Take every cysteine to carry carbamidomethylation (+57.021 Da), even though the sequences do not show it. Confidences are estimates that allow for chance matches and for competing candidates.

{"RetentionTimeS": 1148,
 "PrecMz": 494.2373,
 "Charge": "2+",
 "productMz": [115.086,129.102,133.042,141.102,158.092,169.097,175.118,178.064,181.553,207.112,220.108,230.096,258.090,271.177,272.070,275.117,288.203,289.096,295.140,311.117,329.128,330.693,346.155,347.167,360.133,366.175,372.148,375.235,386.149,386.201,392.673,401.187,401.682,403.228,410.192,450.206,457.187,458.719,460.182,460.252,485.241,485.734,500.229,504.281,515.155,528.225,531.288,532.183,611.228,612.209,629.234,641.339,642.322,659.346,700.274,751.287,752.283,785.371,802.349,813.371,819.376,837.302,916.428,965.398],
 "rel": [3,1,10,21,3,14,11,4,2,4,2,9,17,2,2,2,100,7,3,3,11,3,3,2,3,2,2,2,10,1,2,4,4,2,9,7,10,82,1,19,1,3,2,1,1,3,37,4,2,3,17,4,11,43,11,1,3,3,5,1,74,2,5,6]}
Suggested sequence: APCQAGDLR
Match confidence: 0.99
PTMs: only the fixed ones; Theoretical neutral mass: 986.4604 Da; Precursor mass error: -0.3 ppm; Matched intensity: 89%; Backbone bonds with an ion: 8 of 8; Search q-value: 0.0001; From protein: Transcription factor SOX-2 (SOX2, P48431); Precursor neutral mass: 986.460 Da; Residues the ladder does not order: none
Matched peaks: y_2+ at 288.203 | y_8++ at 458.719 | y_7+ at 819.376 | y_6+ at 659.346 | y_5+ at 531.288 | a_2+ at 141.102 | y_4+ at 460.252 | int. PC at 258.090 | int. PCQAGD at 629.234 | b_2+ at 169.097 | b_7+ at 700.274 | y_1+ at 175.118 | b_3+ at 329.128 | y_6-NH3+ at 642.322 | b_4+ at 457.187 | int. PCQ at 386.149 | imm C(cam) at 133.042 | int. PC-CO at 230.096 | y_7++ at 410.192 | y_8-NH3++ at 450.206 | int. CQ at 289.096 | y_7-NH3+ at 802.349 | y_8+ at 916.428 | y_6-H2O+ at 641.339 | y_7-NH3++ at 401.682 | y_7-H2O++ at 401.187 | int. CQA at 360.133 | y_1-NH3+ at 158.092 | b_3-H2O+ at 311.117 | b_5+ at 528.225 | y_2-NH3+ at 271.177 | a_5+ at 500.229 | int. QAGD at 372.148 | y_3+ at 403.228 | y_3-NH3+ at 386.201

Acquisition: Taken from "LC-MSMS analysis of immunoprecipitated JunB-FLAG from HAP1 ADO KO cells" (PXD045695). Taxonomy: Homo sapiens. Experimental condition: strain: HAP1; material: cells; genotype: ADO knockout, transfected with JUNB-FLAG plasmid; health: chronic myelogenous leukemia derived cell line; treatment: non-targeting control siRNA; dose: 25 nM siRNA; medium: IMDM; extract: JUNB-FLAG immunoprecipitation (Flag-Trap), Arg-C digest. The measurements used Orbitrap Eclipse as the mass spectrometer and HCD for fragmentation.